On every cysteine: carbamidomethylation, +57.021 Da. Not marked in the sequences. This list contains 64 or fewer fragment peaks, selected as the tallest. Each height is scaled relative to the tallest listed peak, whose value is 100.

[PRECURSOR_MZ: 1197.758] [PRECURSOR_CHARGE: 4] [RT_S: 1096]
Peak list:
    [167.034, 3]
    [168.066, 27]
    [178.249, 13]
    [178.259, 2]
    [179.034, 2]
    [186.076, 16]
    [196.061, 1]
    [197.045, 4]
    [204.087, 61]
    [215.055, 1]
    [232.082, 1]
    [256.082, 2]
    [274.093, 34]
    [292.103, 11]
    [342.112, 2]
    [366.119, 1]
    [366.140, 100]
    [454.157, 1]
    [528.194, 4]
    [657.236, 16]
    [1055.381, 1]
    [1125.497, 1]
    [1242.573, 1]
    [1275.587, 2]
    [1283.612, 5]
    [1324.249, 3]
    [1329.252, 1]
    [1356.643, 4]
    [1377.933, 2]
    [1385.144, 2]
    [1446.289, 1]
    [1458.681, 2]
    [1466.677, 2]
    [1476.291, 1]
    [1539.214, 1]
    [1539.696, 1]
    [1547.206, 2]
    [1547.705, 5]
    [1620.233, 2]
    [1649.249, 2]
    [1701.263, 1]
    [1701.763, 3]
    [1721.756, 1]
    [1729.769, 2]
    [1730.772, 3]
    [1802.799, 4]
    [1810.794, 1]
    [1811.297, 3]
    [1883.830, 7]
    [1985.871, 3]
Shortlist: none found

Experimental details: The sample material stems from Homo sapiens. Protease used: trypsin. These are HCD spectra acquired on Orbitrap Fusion Lumos.